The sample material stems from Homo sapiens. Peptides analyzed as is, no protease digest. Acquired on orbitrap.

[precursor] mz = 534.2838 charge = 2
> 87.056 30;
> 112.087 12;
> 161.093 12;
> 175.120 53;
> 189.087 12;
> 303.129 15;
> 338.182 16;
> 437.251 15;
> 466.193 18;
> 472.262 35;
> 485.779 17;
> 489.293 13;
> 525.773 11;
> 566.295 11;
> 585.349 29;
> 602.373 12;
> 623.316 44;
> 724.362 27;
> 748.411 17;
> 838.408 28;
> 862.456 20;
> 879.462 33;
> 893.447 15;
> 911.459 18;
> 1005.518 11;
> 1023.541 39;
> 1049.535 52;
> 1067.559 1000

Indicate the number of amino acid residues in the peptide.
Residue count: 9.

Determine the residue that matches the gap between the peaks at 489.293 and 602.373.
They sit 113.080 apart, and that matches leucine or isoleucine (L/I) (residue mass 113.084).

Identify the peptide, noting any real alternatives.
STNYLGTRR 99%

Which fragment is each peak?
87.056  imm(N)
112.087  imm(R-NH3)
161.093  a2
175.120  y1
189.087  b2
303.129  b3
466.193  b4
472.262  y4-NH3
489.293  y4
525.773  precursor-NH3 2+
585.349  y5-NH3
602.373  y5
748.411  y6-NH3
862.456  y7-NH3
893.447  b8
1067.559  precursor
Likely interfering peptide: ETNTGEVYR/2 at m/z 534.75, with y2 338.182, y3 437.251, y4 566.295, y5 623.316, y6 724.362, y7 838.408